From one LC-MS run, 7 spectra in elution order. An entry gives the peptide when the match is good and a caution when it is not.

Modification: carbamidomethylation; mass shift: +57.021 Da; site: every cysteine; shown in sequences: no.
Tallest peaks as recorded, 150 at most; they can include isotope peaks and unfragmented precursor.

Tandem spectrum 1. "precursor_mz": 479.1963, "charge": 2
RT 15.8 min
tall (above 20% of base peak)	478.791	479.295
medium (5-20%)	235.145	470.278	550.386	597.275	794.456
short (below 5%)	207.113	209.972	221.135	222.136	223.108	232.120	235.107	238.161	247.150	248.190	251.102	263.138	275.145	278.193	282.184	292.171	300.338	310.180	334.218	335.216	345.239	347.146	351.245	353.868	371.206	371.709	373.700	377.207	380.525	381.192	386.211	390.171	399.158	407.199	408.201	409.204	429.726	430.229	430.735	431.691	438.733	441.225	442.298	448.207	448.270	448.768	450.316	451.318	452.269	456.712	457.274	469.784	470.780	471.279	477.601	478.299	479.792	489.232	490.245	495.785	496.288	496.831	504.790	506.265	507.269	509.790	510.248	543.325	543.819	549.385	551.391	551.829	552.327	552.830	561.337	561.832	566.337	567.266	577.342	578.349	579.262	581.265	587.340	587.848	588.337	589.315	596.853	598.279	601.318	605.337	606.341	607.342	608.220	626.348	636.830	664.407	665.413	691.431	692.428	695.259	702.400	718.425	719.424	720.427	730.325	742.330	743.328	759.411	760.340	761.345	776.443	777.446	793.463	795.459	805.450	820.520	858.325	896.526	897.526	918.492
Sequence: VYSS(ph)MER(+6), strong
Bonds covered: 5 of 6
Organism: Homo sapiens
Precursor neutral mass: 956.378 Da
Order not shown by the fragments: E6-R7
Matched peaks: y2 +ER(+6) 310.180, y3 +M 441.225, y4 +S(ph) 608.220, y5 +S 695.259, y6 +Y 858.325, b2 +VY 263.138, y2-H2O 292.171, y4-H3PO4 510.248, y5-H3PO4 597.275, y6-H3PO4 760.340, a2 235.145, y5-H3PO4 isotope 598.279, y6-H3PO4 isotope 761.345

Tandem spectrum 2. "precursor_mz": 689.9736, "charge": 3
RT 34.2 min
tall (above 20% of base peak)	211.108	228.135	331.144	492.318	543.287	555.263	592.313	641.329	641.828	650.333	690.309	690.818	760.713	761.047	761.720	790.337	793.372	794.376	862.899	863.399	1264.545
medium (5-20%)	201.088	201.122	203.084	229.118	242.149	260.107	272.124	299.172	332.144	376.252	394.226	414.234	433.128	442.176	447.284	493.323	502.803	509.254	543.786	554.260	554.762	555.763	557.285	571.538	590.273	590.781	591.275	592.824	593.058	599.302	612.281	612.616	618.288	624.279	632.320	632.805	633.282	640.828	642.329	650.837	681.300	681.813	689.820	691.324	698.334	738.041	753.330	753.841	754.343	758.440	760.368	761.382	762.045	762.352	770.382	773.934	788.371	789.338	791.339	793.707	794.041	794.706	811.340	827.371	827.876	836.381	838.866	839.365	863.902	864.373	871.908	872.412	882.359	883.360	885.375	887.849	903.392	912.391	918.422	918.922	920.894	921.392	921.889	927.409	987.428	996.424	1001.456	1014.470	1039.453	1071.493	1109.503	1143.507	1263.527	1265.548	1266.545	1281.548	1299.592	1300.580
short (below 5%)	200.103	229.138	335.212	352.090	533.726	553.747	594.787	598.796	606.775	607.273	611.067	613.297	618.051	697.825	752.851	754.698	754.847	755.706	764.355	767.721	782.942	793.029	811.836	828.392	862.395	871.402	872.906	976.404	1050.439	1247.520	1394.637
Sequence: VQAMQISS(ph)EK(+4)EEDDNEK(+4), strong; else VQAMQIS(ph)SEK(+4)EEDDNEK(+4), very weak
Bonds covered: 9 of 16
Organism: Homo sapiens
Precursor neutral mass: 2066.899 Da
Order not shown by the fragments: V1-Q2, M4-S8, N15-K17
Matched peaks (top candidate): y3 +NEK(+4) 394.226, y4 +D 509.254, y5 +D 624.279, y6 +E 753.330, y7 +E 882.359, y8 +K(+4) 1014.470, y9 +E 1143.507, y14++ 885.375, y15++ +A 920.894, b2 +VQ 228.135, b3 +A 299.172, y10-H3PO4++ 606.775, y11-H3PO4 1299.592, y13-NH3++ 811.340, y14-H3PO4++ 836.381, y15-H3PO4++ 871.908, y15-NH3++ 912.391, y16-NH3++ 976.404, b2-NH3 211.108, b2 isotope 229.138, y10-H3PO4++ isotope 607.273, y13-NH3++ isotope 811.836, y15-H3PO4++ isotope 872.412, y15-H3PO4++ 2nd isotope 872.906, y7 isotope 883.360, y15++ isotope 921.392, y15++ 2nd isotope 921.889

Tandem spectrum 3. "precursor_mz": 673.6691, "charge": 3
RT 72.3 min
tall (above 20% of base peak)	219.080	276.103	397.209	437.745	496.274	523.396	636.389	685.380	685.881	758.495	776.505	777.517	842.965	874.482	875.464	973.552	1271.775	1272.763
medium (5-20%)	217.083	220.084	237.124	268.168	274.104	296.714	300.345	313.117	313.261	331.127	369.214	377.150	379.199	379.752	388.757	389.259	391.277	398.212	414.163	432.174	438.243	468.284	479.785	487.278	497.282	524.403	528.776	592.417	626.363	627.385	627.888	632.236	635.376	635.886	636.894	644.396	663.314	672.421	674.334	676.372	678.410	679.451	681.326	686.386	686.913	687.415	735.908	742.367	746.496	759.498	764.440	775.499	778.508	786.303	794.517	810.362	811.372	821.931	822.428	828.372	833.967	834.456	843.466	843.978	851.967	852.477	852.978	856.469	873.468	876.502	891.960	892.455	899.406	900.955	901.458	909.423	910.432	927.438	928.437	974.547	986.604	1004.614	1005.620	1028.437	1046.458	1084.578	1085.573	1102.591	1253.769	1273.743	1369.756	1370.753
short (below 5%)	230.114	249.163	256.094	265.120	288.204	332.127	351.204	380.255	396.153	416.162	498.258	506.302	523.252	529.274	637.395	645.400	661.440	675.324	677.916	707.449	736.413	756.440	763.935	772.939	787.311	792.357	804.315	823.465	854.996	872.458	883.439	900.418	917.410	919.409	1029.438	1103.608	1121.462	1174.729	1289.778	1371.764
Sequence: SMGTGDTPGLEVPSS(ph)PLR(+6)K(+4), very strong
Bonds covered: 11 of 18
Organism: Homo sapiens
Precursor neutral mass: 2017.985 Da
Order not shown by the fragments: S1-M2, G5-D6, P8-G9, P13-S15, P16-L17, R18-K19
Matched peaks: y2 +R(+6)K(+4) 313.261, y4 +PL 523.396, y7 +PSS(ph) 874.482, y7++ 437.745, y8 +V 973.552, y8++ 487.278, y9 +E 1102.591, y12 +PGL 1369.756, y12++ 685.380, y13++ +T 735.908, y15++ +GD 821.931, y16++ +T 872.458, y17++ +G 900.955, b2 +SM 219.080, b3 +G 276.103, b4 +T 377.150, b9 804.315, b10 +L 917.410, b11 +E 1046.458, y5-H3PO4 592.417, y5-H3PO4++ 296.714, y6-H3PO4 679.451, y7-H3PO4 776.505, y7-H2O 856.469, y7-H3PO4++ 388.757, y9-H3PO4 1004.614, y9-H2O 1084.578, y11-H3PO4 1174.729, y12-H3PO4 1271.775, y12-H3PO4++ 636.389, y12-H2O++ 676.372, y13-H3PO4++ 686.913, y15-H3PO4++ 772.939, y16-H3PO4++ 823.465, y17-H3PO4++ 851.967, y17-H2O++ 891.960, b5-H2O 416.162, b7-H2O 632.236, b9-H2O 786.303, b10-H2O 899.406, b11-H2O 1028.437, int DT 217.083, int TGD-H2O 256.094, int PGL 268.168, int TGD 274.104, int GTGD 331.127, int TPGL 369.214, int PGLE 397.209, b2 isotope 220.084, y7-H3PO4++ isotope 389.259, int PGLE isotope 398.212, y7++ isotope 438.243, y4 isotope 524.403, y12-H3PO4++ isotope 636.894, y12-H3PO4++ 2nd isotope 637.395, y12++ isotope 685.881, y12++ 2nd isotope 686.386, y13-H3PO4++ isotope 687.415, y13++ isotope 736.413, b9-H2O isotope 787.311, y15++ isotope 822.428, y17-H2O++ isotope 892.455, b10-H2O isotope 900.418, y17++ isotope 901.458, y8 isotope 974.547, y9-H3PO4 isotope 1005.620, b11-H2O isotope 1029.438, y9-H2O isotope 1085.573, y12 isotope 1370.753, y12 2nd isotope 1371.764

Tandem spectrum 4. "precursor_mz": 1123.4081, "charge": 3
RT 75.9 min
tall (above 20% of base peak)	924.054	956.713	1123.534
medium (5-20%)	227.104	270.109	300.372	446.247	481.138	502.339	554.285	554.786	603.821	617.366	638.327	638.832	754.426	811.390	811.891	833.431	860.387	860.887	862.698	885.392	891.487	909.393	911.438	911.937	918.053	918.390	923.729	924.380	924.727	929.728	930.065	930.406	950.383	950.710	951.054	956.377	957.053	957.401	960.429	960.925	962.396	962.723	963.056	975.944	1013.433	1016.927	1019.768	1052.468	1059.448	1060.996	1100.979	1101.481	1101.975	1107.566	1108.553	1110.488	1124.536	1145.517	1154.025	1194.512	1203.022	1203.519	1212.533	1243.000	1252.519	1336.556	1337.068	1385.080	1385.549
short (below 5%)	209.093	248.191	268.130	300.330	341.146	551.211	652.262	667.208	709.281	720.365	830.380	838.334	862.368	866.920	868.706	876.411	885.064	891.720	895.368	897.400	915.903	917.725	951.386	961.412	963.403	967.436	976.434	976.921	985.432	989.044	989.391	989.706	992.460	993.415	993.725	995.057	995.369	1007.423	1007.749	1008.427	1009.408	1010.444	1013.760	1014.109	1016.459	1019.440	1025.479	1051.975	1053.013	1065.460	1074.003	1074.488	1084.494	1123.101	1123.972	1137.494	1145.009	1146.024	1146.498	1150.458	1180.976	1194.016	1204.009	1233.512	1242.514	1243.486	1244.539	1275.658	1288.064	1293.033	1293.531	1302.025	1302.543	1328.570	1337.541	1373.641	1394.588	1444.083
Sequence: GT(ph)EPSTDGETS(ph)EAES(ph)NYS(ph)VSEHHDTILR, very weak; else GT(ph)EPSTDGET(ph)SEAES(ph)NYS(ph)VSEHHDTILR, very weak; else GT(ph)EPS(ph)TDGETSEAES(ph)NYS(ph)VSEHHDTILR, very weak; else GT(ph)EPST(ph)DGETSEAES(ph)NYS(ph)VSEHHDTILR, very weak
Precursor neutral mass: 3367.202 Da
Matched peaks (top candidate): y4 502.339, y5 +D 617.366, y6 +H 754.426, y7 +H 891.487, y7++ 446.247, y9 +SE 1107.566, y9++ 554.285, y10++ +V 603.821, y11 +S(ph) 1373.641, y16++ 1009.408, y11-H3PO4 1275.658, y11-H3PO4++ 638.327, y14-H3PO4++ 860.387, y16-H3PO4++ 960.429, b3-H3PO4 270.109, y9++ isotope 554.786, y11-H3PO4++ isotope 638.832, y14-H3PO4++ isotope 860.887, y16-H3PO4++ isotope 960.925

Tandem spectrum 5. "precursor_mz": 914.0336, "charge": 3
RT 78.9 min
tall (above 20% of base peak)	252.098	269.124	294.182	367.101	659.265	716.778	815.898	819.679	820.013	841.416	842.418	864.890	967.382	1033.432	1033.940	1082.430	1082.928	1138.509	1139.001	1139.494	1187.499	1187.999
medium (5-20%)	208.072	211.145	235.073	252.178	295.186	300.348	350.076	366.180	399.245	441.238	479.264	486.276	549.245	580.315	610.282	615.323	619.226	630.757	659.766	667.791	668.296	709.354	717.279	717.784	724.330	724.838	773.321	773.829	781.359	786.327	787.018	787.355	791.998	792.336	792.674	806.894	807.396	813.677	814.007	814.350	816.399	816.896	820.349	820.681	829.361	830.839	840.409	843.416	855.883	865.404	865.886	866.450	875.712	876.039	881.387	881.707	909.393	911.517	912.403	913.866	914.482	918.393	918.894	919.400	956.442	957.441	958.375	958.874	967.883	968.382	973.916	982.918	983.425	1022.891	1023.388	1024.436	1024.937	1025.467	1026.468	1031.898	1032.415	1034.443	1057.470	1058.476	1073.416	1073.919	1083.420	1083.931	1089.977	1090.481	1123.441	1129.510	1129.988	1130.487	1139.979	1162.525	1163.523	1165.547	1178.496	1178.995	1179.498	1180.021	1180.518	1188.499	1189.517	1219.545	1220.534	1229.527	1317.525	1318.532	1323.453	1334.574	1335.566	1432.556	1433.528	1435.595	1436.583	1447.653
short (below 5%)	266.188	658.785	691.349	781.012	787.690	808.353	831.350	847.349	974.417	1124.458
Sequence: GQT(ph)PLTEGSEDLDGHS(ph)DPEESFAR(+6), very strong
Bonds covered: 16 of 23
Organism: Homo sapiens
Precursor neutral mass: 2739.079 Da
Order not shown by the fragments: G1-T3, P4-L5, G8-E10, P18-E19, A23-R24
Matched peaks: y2 +AR(+6) 252.178, y3 +F 399.245, y4 +S 486.276, y5 +E 615.323, y7 +PE 841.416, y8 +D 956.442, y9 +S(ph) 1123.441, y10++ +H 630.757, y11 +G 1317.525, y11++ 659.265, y12 +D 1432.556, y12++ 716.778, y13++ +L 773.321, y14++ +D 830.839, y17++ +GSE 967.382, y18++ +E 1031.898, y19++ +T 1082.430, y21++ +PL 1187.499, y21+++ 791.998, b3 +GQT(ph) 367.101, y9-H3PO4 1025.467, y10-H3PO4 1162.525, y11-H3PO4 1219.545, y11-H3PO4++ 610.282, y12-H3PO4 1334.574, y12-H3PO4++ 667.791, y13-H3PO4 1447.653, y13-H3PO4++ 724.330, y17-H3PO4++ 918.393, y17-H2O++ 958.375, y18-H3PO4++ 982.918, y18-H2O++ 1022.891, y19-H3PO4++ 1033.432, y19-H2O++ 1073.416, y20-H3PO4++ 1089.977, y21-H3PO4++ 1138.509, y21-H2O++ 1178.496, b3-H3PO4 269.124, b3-NH3 350.076, b4-H3PO4 366.180, b5-H3PO4 479.264, b6-H3PO4 580.315, b7-H3PO4 709.354, int PL 211.145, int PLTE 441.238, y11++ isotope 659.766, y12-H3PO4++ isotope 668.296, y12++ isotope 717.279, y12++ 2nd isotope 717.784, y13-H3PO4++ isotope 724.838, y13++ isotope 773.829, y21+++ isotope 792.336, y21+++ 2nd isotope 792.674, y7 isotope 842.418, y7 2nd isotope 843.416, y17-H3PO4++ isotope 918.894, y17-H3PO4++ 2nd isotope 919.400, y8 isotope 957.441, y17-H2O++ isotope 958.874, y17++ isotope 967.883, y17++ 2nd isotope 968.382, y18-H3PO4++ isotope 983.425, y18-H2O++ isotope 1023.388, y9-H3PO4 isotope 1026.468, y19-H3PO4++ isotope 1033.940, y19-H3PO4++ 2nd isotope 1034.443, y19-H2O++ isotope 1073.919, y19++ isotope 1082.928, y19++ 2nd isotope 1083.420, y19++ 3rd isotope 1083.931, y20-H3PO4++ isotope 1090.481, y21-H3PO4++ isotope 1139.001, y21-H3PO4++ 2nd isotope 1139.494, y10-H3PO4 isotope 1163.523, y21-H2O++ isotope 1178.995, y21-H2O++ 2nd isotope 1179.498, y21++ isotope 1187.999, y21++ 2nd isotope 1188.499, y11 isotope 1318.532

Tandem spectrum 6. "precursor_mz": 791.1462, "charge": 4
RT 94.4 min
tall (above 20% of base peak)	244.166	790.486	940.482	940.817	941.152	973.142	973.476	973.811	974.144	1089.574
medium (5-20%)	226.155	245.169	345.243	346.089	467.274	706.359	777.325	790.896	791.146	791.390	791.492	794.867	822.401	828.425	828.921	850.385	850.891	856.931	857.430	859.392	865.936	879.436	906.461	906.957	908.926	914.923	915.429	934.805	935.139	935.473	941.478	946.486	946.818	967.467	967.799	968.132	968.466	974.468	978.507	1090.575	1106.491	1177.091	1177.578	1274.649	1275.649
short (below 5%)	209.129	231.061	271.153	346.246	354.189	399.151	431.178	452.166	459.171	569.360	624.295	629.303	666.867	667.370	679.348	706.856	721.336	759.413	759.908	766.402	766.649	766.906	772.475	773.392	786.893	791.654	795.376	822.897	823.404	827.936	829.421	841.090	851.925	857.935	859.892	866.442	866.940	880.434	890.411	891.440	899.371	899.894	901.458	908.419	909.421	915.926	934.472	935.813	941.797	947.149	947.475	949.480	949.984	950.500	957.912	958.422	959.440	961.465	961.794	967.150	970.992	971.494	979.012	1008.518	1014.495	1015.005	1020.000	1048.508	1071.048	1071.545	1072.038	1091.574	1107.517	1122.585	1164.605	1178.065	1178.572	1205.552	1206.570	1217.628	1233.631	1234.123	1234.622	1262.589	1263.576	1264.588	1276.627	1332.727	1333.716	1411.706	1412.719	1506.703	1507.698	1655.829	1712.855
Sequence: NRT(ph)LPDLSEVGPFHGQPLGPGLRPGEDPK isolated at M+1, very strong
Bonds covered: 15 of 28
Organism: Homo sapiens
Precursor neutral mass: 3160.556 Da (M+1 peak)
Order not shown by the fragments: N1-R2, L4-D6, S8-E9, G15-Q16, P17-L18, P20-E26, P28-K29
Matched peaks: y2 +PK 244.166, y11 1122.585, y13 +PL 1332.727, y13++ 666.867, y15++ +GQ 759.413, y16++ +H 827.936, y17++ +F 901.458, y18++ +P 949.984, y19++ +G 978.507, b2 +NR 271.153, b3 +T(ph) 452.166, b6 +LPD 777.325, b7 +L 890.411, b9 +SE 1106.491, b10 +V 1205.552, b11 +G 1262.589, b13 +PF 1506.703, b16++ +HGQ 914.923, b18++ +PL 1020.000, b19++ +G 1048.508, b26+++ 934.805, b27+++ +D 973.142, y2-H2O 226.155, y6-H2O 624.295, y9-H2O 950.500, b3-H3PO4 354.189, b4-H3PO4 467.274, b6-H3PO4 679.348, b8-H2O 959.440, b9-H3PO4 1008.518, b11-H3PO4 1164.605, b14-H3PO4++ 773.392, b16-H3PO4++ 865.936, b18-H3PO4++ 970.992, p-H3PO4++++ 766.402, p++++ 790.896, int PGED 399.151, y2 isotope 245.169, y13++ isotope 667.370, y15++ isotope 759.908, p-H3PO4++++ isotope 766.649, p-H3PO4++++ 2nd isotope 766.906, p++++ isotope 791.146, p++++ 2nd isotope 791.390, b16-H3PO4++ isotope 866.442, b16-H3PO4++ 2nd isotope 866.940, b16++ isotope 915.429, b16++ 2nd isotope 915.926, b26+++ isotope 935.139, b26+++ 2nd isotope 935.473, b26+++ 3rd isotope 935.813, b18-H3PO4++ isotope 971.494, b27+++ isotope 973.476, b27+++ 2nd isotope 973.811, b27+++ 3rd isotope 974.144, y19++ isotope 979.012, b13 isotope 1507.698

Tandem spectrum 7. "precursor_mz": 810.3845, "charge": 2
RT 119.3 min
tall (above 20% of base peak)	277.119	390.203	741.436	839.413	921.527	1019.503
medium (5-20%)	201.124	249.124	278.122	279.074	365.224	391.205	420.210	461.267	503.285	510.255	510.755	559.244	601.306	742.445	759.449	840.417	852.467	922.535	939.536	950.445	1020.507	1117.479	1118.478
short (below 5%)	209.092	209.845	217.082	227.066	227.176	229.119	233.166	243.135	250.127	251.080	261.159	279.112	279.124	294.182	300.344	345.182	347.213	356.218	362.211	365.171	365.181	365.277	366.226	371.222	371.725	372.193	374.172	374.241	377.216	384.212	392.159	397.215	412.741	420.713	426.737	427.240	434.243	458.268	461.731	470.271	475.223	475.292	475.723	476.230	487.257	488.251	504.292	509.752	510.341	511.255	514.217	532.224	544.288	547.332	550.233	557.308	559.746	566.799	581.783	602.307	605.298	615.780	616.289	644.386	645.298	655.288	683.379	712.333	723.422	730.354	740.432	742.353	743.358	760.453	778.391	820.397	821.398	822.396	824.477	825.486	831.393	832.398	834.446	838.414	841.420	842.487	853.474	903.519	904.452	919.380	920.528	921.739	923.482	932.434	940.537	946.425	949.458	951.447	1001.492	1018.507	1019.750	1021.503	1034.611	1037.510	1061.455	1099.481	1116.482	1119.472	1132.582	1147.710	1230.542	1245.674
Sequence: FELLPT(ph)PPLS(ph)PSR(+6), very strong
Bonds covered: 7 of 12
Precursor neutral mass: 1618.754 Da
Order not shown by the fragments: F1-E2, P5-T6, P8-L9, P11-R13
Matched peaks: y3 +PSR(+6) 365.224, y4 +S(ph) 532.224, y6 +PL 742.353, y7 +P 839.413, y7++ 420.210, y9 +PT(ph) 1117.479, y9++ 559.244, y10++ +L 615.780, b2 +FE 277.119, b3 +L 390.203, b4 +L 503.285, y3-H2O 347.213, y4-H3PO4 434.243, y4-H2O 514.217, y5-H3PO4 547.332, y6-H3PO4 644.386, y7-H3PO4 741.436, y7-H2O 821.398, y7-H3PO4++ 371.222, y8-H3PO4++ 461.731, y9-H3PO4 1019.503, y9-H3PO4++ 510.255, y9-H2O++ 550.233, y10-H3PO4 1132.582, y10-H3PO4++ 566.799, y11-H3PO4 1245.674, b3-H2O 372.193, b6-H3PO4 683.379, a2 249.124, a3 362.211, a4 475.292, int LL 227.176, int EL 243.135, int PT(ph)-CO 251.080, int PT(ph) 279.074, int ELL 356.218, int LPT(ph) 392.159, a2 isotope 250.127, b2 isotope 278.122, b2 2nd isotope 279.124, y3 isotope 366.226, y7-H3PO4++ isotope 371.725, b3 isotope 391.205, y7++ isotope 420.713, b4 isotope 504.292, y9-H3PO4++ isotope 510.755, y9-H3PO4++ 2nd isotope 511.255, y9++ isotope 559.746, y7-H3PO4 isotope 742.445, y6 isotope 743.358, y7-H2O isotope 822.396, y7 isotope 840.417, y7 2nd isotope 841.420, y9-H3PO4 isotope 1020.507, y9-H3PO4 2nd isotope 1021.503, y9 isotope 1118.478, y9 2nd isotope 1119.472

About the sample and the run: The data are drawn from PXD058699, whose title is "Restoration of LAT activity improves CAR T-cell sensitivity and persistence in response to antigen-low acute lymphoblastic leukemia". Taxon: Homo sapiens. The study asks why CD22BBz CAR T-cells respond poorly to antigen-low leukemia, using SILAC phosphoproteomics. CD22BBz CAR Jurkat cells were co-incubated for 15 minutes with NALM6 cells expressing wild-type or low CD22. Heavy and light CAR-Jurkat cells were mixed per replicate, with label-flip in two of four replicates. SDS/TCEP lysis, SP3 digestion with Lys-C/trypsin, TiO2 then Fe-NTA phosphopeptide enrichment, high-pH C18 fractionation into 12 concatenated fractions; SILAC (light/medium/heavy) analysed on Q Exactive HF-X. Sample details: strain: Jurkat (CD22BBz CAR clone) co-incubated with NALM6; material: cells; time: 15 min co-incubation; extract: phosphopeptides (TiO2 and Fe-NTA enrichment); fraction: high pH fraction 6. Digest: trypsin. Precursors were fragmented using HCD; instrument: Q Exactive HF-X.